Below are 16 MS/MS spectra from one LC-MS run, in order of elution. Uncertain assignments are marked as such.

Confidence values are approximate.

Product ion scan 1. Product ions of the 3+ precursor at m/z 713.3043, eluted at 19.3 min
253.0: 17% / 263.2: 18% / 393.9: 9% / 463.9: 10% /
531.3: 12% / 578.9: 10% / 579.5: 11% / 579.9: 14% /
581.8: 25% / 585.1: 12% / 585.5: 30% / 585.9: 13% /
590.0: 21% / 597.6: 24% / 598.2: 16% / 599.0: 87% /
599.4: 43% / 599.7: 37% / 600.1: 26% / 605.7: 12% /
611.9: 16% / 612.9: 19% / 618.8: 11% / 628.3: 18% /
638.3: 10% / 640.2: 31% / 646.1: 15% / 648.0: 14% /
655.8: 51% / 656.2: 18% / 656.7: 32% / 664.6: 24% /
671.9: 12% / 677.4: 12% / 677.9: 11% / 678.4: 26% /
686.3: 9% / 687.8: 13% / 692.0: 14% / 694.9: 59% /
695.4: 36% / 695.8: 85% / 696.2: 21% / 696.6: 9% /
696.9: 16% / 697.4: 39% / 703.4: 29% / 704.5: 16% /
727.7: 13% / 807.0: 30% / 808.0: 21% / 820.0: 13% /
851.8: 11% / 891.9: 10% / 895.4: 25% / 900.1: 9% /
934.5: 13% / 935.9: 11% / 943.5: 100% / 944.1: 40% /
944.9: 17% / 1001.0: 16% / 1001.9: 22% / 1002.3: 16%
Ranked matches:
1. HDPSSGSHSFSDNTRPAHDS (90%)
Ions assigned: y18(2+) (943.5), y19(2+) (1001.0), b2 (253.0), b15(2+) (807.0), b18(3+) (640.2), b13(2+) or b19(3+) (678.4)

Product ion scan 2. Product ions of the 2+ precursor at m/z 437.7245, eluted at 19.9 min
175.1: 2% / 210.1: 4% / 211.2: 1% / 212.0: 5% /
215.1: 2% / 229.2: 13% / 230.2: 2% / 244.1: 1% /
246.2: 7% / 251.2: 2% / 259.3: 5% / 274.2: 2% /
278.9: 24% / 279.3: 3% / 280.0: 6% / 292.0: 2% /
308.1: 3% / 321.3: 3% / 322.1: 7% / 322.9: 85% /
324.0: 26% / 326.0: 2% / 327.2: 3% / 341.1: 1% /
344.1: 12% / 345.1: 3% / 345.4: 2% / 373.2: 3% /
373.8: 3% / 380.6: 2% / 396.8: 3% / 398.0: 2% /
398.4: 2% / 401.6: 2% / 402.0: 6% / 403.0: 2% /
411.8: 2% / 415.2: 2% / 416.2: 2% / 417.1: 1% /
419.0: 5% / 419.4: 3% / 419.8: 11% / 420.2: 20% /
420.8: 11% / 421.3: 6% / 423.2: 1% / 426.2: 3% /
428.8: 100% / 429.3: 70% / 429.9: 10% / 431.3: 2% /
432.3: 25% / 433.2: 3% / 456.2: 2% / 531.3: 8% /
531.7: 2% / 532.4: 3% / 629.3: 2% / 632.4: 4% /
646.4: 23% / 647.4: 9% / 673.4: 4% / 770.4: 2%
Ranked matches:
1. NNDVSVAR (99%)
Ions assigned: y2 (246.2), y4 (432.3), y5 (531.3), y6 (646.4), b3 (344.1), b3-H2O (326.0), b4-NH3 (426.2), b2 or y2-NH3 (229.2), precursor-H2O(2+) (428.8), y4+i (433.2), y6+i (647.4)

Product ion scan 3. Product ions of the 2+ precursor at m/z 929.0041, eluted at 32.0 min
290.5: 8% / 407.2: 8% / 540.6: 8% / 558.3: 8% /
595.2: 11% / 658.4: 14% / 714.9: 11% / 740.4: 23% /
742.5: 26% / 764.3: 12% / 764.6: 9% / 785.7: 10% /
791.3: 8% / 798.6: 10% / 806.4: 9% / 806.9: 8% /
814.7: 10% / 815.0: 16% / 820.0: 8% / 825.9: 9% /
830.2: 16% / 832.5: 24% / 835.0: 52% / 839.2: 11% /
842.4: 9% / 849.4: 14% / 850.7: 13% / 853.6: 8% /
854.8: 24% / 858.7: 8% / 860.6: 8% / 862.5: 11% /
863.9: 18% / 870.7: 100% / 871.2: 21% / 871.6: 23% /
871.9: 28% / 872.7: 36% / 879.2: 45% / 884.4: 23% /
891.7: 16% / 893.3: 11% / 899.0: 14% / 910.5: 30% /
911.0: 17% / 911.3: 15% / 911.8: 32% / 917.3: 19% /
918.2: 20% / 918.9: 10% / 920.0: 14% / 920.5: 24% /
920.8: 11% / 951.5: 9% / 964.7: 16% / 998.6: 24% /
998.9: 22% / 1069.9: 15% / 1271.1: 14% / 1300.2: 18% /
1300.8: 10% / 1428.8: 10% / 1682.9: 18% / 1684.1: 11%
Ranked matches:
1. VTEVETEAKPLLKEDR (99%)
Ions assigned: y2 (290.5), y7 (870.7), y8 (998.6), y9 (1069.9), y12 (1428.8), y13(2+) (764.6), b5 (558.3), b15 (1682.9), y7-NH3 (853.6), y14-H2O(2+) (820.0), b5-H2O (540.6), precursor-H2O(2+) (920.0)

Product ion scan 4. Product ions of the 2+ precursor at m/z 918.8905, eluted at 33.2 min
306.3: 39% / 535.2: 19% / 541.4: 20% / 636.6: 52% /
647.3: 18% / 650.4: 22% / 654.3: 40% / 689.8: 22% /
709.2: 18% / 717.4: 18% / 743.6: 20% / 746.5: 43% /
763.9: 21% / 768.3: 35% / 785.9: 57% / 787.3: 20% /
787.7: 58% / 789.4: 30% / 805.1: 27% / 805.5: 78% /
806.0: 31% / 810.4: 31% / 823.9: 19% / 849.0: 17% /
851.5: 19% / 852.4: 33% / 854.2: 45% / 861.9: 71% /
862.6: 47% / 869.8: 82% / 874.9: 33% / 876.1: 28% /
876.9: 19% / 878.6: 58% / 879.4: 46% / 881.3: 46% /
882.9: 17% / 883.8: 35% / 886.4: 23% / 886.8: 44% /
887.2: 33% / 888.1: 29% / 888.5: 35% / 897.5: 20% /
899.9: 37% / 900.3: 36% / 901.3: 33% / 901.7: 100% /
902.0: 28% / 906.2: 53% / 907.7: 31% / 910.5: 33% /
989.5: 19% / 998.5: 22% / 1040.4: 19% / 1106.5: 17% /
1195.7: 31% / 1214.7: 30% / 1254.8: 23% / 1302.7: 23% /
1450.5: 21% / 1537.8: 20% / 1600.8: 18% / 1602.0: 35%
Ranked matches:
1. VHSGM(ox)GETDMLQNDMR (75%)
2. VHSGMGETDM(ox)LQNDMR (15%)
Ions assigned, taking the likeliest candidate: y2 (306.3), y4 (535.2), y14 (1600.8), y15(2+) (869.8), b12 (1302.7), y9-NH3 (1106.5), a8 (787.3)

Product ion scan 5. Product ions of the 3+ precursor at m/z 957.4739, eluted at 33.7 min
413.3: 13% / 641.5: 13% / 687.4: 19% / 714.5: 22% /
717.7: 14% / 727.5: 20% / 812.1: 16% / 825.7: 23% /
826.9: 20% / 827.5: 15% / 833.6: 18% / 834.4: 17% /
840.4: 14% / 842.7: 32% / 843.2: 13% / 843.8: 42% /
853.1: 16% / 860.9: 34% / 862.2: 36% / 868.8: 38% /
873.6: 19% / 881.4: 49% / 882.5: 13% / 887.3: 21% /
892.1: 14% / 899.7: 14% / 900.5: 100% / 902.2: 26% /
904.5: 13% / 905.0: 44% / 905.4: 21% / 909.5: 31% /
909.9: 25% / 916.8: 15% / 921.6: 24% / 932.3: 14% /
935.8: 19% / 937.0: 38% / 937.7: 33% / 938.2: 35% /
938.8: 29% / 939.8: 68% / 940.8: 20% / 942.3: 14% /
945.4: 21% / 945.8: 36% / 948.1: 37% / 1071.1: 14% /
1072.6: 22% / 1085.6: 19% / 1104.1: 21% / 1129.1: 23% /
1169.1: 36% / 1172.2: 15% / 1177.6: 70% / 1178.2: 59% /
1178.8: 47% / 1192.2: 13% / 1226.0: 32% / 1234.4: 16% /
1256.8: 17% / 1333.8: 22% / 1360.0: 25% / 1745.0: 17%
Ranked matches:
1. GSFPKPSGFGAGTSAPRPQSNDSHQLSR (90%)
Ions assigned: y6 (727.5), y7 (842.7), y15(2+) (840.4), y21(2+) (1085.6), y22(2+) (1129.1), y23(2+) (1177.6), y25(3+) (860.9), y26(3+) (909.5), b9 (905.4), b27(3+) (899.7), b9-H2O (887.3), b10-NH3 (945.4), b22(2+) or b12-H2O (1072.6)

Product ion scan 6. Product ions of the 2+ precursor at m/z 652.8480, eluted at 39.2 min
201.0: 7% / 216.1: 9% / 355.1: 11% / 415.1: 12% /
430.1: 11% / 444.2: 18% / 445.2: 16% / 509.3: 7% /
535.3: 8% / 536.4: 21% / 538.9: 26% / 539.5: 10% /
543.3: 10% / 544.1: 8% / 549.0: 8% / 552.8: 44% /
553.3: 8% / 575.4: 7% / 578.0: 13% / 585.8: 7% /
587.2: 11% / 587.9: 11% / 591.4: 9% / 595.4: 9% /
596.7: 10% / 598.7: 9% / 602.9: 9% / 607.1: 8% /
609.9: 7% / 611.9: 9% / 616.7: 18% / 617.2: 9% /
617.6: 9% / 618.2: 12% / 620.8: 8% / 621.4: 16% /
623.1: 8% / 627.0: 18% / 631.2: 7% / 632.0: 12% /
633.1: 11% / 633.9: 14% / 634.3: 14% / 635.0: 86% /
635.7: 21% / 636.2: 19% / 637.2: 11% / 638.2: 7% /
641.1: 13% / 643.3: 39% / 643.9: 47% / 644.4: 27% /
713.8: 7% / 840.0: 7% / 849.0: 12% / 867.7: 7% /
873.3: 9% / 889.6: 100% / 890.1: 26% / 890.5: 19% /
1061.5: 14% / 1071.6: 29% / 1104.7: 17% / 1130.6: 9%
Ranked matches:
1. TVSQPGGSSFLPK (95%)
Ions assigned: y5 (591.4), y9 (889.6), y10(2+) (509.3), y11 (1104.7), y11(2+) (552.8), b2 (201.0), b11 (1061.5), b6-NH3 (553.3), precursor-H2O(2+) (643.9)

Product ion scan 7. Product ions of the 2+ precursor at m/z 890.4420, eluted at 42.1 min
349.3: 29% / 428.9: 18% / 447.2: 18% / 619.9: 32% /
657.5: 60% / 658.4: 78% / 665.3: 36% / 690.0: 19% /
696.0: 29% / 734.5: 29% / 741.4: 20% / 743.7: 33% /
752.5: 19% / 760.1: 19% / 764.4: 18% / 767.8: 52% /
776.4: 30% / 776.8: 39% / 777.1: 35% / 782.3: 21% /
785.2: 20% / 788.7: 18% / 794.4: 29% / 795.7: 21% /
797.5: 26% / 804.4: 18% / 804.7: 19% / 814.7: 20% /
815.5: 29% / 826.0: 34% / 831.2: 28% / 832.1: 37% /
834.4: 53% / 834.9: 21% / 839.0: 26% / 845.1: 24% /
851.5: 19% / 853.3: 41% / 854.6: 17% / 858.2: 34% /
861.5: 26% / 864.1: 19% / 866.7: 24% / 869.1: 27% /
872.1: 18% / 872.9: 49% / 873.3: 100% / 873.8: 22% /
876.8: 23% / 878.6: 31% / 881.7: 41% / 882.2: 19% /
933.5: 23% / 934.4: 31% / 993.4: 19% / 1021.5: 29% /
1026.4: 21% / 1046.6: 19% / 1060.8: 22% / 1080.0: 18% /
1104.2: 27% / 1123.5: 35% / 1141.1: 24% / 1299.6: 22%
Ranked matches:
1. SMTASGAQNQFPIAAASK (60%)
Ions assigned: y5 (447.2), y7 (657.5), y8 (804.7), y10 (1046.6), b8 (734.5), b11 (1123.5), precursor-H2O(2+) (881.7)

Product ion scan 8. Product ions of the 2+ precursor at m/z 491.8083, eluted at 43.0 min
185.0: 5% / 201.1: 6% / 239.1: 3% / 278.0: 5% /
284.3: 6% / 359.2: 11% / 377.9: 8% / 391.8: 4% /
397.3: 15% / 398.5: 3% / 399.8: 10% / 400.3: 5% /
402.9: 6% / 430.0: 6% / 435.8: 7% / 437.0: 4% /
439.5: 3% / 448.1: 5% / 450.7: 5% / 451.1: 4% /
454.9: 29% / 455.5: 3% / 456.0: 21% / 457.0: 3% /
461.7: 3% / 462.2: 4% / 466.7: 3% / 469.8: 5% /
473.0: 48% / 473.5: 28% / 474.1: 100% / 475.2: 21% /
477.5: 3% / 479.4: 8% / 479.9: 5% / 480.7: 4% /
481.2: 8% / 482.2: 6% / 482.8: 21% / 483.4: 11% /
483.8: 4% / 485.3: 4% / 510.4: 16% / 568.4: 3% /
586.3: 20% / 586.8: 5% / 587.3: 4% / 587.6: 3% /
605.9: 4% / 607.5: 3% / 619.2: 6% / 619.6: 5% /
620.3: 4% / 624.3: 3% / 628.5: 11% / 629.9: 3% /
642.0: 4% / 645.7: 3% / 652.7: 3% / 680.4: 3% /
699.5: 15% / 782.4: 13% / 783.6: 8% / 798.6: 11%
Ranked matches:
1. LAVLLNPSR (99%)
Ions assigned: y3 (359.2), y4 (473.5), y5 (586.3), y6 (699.5), y7 (798.6), y7(2+) (399.8), b3 (284.3), b4 (397.3), b5 (510.4), y5-H2O (568.4), b6-NH3 (607.5), precursor-H2O(2+) (482.8), b4+i (398.5)

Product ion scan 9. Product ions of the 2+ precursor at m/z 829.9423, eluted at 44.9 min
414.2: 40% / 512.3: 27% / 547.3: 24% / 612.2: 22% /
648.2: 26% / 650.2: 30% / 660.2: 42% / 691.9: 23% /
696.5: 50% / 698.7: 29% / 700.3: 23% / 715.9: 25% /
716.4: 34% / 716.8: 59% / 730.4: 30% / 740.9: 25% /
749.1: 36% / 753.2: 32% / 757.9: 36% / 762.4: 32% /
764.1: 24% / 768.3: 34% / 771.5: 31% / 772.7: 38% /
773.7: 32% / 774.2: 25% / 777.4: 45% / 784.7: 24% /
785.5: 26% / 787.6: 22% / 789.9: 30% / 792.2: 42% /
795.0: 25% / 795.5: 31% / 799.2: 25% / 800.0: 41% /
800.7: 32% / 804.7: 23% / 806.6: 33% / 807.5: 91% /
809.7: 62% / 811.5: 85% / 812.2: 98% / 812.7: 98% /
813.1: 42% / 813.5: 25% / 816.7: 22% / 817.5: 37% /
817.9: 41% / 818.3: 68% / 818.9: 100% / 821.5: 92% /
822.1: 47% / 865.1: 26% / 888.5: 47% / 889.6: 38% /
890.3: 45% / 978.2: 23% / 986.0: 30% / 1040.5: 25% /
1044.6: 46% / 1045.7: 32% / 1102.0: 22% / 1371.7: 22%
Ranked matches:
1. GKIDSNGVASALLEER (90%)
Ions assigned: y6 (730.4), y7 (817.5), y8 (888.5), y10 (1044.6), b4 (414.2), b8 (771.5), y10+i (1045.7)

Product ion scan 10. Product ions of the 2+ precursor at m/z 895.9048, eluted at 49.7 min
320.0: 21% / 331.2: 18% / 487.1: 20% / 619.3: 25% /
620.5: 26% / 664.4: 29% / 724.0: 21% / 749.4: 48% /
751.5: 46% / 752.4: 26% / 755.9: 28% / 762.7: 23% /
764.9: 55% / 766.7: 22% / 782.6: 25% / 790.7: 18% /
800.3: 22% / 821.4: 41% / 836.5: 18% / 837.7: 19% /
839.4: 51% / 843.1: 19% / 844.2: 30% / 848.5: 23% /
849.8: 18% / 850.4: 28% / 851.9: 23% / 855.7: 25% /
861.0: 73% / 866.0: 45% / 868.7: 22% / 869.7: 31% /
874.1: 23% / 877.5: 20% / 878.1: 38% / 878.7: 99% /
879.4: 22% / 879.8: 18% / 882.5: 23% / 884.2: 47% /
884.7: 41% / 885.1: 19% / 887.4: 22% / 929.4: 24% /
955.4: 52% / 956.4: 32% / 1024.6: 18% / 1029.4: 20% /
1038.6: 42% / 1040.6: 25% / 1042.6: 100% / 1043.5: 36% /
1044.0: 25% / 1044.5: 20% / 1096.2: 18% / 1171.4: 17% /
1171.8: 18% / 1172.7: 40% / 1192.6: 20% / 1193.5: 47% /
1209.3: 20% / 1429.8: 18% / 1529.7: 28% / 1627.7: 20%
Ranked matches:
1. YVEDLESGFSSDVESK (90%)
Ions assigned: y6 (664.4), y7 (751.5), y9 (955.4), y10 (1042.6), y14(2+) (764.9), y15 (1627.7), b5 (620.5), b6 (749.4), b7 (836.5), b9 (1040.6), y10-H2O (1024.6), y14-H2O(2+) (755.9), a14 (1529.7), y7+i (752.4), y9+i (956.4), y10+i (1043.5)

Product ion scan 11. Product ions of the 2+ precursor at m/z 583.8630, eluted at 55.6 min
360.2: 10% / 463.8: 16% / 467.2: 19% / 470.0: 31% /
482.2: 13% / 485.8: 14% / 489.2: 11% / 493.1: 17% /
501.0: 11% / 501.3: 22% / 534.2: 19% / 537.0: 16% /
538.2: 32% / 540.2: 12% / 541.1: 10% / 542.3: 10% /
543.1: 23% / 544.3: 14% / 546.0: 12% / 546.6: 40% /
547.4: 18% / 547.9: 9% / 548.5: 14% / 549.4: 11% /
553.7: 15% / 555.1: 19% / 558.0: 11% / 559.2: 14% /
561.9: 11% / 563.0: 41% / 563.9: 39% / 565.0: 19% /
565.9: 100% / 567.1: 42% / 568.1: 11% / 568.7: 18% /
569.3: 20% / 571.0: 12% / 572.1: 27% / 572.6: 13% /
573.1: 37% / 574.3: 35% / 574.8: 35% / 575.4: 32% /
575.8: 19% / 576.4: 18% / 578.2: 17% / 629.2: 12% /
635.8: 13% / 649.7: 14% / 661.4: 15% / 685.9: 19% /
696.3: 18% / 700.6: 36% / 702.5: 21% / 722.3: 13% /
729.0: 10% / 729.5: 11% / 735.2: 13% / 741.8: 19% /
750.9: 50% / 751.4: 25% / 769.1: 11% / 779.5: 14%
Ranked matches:
1. (pyro)-QEIIAQIIKK (90%)
Ions assigned: y4 (501.3), y6 (700.6), b4 (467.2), b5 (538.2), b7 (779.5), precursor-H2O(2+) (574.8)

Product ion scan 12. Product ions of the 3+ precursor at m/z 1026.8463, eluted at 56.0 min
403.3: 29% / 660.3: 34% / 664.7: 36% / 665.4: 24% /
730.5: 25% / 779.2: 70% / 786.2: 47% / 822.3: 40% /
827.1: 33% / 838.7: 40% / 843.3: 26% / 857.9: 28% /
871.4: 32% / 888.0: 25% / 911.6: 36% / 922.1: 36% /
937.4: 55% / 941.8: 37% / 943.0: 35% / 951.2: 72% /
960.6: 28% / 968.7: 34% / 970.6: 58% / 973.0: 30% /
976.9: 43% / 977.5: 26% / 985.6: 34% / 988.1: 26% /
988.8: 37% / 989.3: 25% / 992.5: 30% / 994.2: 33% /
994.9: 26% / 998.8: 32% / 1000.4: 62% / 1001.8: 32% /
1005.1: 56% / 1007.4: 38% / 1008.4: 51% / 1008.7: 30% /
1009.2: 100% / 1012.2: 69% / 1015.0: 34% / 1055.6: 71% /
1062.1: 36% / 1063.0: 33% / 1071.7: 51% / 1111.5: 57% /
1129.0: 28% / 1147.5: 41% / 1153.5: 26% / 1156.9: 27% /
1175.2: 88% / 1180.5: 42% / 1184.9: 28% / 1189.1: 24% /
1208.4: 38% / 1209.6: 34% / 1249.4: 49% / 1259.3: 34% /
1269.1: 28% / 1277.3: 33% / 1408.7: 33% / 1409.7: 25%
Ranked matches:
1. KFALVGIGAIGC(cam)SPNALAQGSEDGTTC(cam)VER (85%)
2. KFALVGIGAIGC(cam)SPNALAQGSQDGTTC(cam)VER via the M+1 peak (5%)
Ions assigned, taking the likeliest candidate: y3 (403.3), y7 (822.3), y8 (937.4), y10 (1153.5), y21(2+) (1111.5), b10 (970.6), b16(2+) (779.2), b18(2+) (871.4), b21(2+) (1007.4), b22(2+) (1071.7), b23(2+) (1129.0), b25(2+) (1208.4)

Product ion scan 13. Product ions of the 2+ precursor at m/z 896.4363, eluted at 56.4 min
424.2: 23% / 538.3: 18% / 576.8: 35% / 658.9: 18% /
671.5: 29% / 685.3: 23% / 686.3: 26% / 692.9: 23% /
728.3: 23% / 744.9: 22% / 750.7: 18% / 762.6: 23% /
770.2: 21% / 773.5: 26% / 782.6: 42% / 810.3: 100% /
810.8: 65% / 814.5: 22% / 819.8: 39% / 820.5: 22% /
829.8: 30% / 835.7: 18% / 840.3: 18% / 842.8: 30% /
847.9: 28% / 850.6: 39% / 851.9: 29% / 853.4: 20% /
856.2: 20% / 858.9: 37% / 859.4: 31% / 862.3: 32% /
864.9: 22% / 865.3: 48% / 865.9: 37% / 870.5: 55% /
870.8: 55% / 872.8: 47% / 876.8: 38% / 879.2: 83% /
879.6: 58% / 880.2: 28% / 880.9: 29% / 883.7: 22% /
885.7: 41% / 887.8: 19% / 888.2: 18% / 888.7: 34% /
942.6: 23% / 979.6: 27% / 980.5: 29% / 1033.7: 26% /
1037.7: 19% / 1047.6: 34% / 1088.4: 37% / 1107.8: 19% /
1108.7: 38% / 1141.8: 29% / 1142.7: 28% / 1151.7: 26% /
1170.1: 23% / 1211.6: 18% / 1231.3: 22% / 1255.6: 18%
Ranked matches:
1. (ac)-MYSNFKEQAIEYVK (90%)
Source protein: Protein SUPPRESSOR OF K(+) TRANSPORT GROWTH DEFECT 1 (SKD1, Q9ZNT0)
Organism: Arabidopsis thaliana
Ions assigned: y7 (850.6), y8 (979.6), y9 (1107.8), y12(2+) (728.3), y13(2+) (810.3), b3 (424.2), b5 (685.3), b7 (942.6), y4 or b4 (538.3)

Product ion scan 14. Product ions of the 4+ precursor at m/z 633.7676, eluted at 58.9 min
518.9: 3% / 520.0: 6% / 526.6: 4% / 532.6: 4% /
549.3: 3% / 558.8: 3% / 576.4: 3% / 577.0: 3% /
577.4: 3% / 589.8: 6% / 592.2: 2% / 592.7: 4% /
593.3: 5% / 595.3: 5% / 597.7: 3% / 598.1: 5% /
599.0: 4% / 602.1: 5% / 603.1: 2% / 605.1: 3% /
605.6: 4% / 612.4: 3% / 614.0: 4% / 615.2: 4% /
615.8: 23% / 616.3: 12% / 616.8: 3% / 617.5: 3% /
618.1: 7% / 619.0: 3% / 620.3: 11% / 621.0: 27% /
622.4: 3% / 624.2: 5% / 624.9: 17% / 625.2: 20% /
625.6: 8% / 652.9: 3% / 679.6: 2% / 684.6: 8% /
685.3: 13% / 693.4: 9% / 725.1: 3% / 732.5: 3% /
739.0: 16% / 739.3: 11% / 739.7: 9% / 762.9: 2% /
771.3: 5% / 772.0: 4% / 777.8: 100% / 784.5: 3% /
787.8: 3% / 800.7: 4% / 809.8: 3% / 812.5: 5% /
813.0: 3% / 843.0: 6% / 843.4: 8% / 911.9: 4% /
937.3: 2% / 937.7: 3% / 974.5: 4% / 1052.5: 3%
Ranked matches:
1. DSDYSHGFGFDDHDPFGSTGPFK (90%)
Ions assigned: y5 (549.3), y7 (693.4), y10 (1052.5), y19(3+) (684.6), y20(3+) (739.0), y21(3+) (777.8)

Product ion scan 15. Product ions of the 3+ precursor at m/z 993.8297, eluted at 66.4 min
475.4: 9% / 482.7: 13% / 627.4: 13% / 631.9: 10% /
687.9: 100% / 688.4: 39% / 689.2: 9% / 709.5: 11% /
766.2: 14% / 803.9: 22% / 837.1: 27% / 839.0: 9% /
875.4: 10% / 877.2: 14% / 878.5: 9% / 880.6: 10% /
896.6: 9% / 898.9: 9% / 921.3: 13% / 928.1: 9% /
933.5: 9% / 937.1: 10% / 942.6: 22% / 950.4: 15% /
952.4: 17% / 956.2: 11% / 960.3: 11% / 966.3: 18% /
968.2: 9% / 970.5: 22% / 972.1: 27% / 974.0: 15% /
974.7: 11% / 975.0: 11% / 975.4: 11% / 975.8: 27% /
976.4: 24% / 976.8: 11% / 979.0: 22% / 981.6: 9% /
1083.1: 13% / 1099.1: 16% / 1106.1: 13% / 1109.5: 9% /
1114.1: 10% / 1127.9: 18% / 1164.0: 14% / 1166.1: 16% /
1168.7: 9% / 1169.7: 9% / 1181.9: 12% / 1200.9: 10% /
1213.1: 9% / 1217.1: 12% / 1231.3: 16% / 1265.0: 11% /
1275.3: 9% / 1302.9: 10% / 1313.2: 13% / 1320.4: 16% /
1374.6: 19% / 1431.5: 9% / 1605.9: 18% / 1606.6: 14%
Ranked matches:
1. VLASSVGLVSSNSEFGAPPFDSIQDVNSR (60%)
Ions assigned: y4 (475.4), y12 (1374.6), y12(2+) (687.9), y17(2+) (933.5), b17 (1605.9), b20(2+) (974.0), b26(2+) (1302.9), b8-H2O (709.5)

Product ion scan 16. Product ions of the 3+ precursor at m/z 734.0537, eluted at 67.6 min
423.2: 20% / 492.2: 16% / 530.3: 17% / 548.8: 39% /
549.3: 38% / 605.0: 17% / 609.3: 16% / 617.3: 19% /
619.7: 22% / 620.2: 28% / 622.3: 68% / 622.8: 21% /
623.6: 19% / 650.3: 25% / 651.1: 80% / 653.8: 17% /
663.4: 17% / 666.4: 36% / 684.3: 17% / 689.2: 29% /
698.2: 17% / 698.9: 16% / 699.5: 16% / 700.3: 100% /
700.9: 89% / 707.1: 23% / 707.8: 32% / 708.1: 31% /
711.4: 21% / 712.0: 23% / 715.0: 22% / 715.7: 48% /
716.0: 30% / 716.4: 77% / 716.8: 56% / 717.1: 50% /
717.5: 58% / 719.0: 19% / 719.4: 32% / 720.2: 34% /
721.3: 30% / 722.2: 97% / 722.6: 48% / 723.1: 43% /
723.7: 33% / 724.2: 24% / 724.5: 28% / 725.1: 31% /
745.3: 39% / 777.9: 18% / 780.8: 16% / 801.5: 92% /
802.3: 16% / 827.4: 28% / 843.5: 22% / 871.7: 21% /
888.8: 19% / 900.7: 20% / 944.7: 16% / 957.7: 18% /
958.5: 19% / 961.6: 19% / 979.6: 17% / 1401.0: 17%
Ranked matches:
1. QC(cam)GAAPGDLILFGVGPVTSVNK (90%)
Ions assigned: y8 (801.5), y9 (900.7), y10 (957.7), y12(2+) (609.3), y14(2+) (722.2), b11(2+) (548.8), b12(2+) (622.3), b13(2+) (651.1), b14(2+) (700.3), b17(2+) (827.4), y5-H2O (530.3), b20-H2O(2+) (961.6), y8+i (802.3)

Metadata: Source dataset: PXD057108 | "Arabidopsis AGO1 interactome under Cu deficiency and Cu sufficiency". Origin (species): Arabidopsis thaliana. The study searches for proteins interacting with ARGONAUTE 1 (AGO1) in Arabidopsis seedlings grown under copper deficiency or copper sufficiency. Twin-Strep-tagged AGO1 complexes from independent transgenic lines were affinity purified and identified by tandem MS, with a TST-GFP line as a control for nonspecific binding. Recorded for this sample: strain: Col-0; material: seedlings; time: 12 days growth; extract: Strep-Tactin affinity purification of TST-AGO1 complexes. Proteins were subjected to digestion with trypsin. Tandem mass spectra were obtained on Orbitrap Fusion by means of CID fragmentation. Fragment tolerance: 0.5 m/z.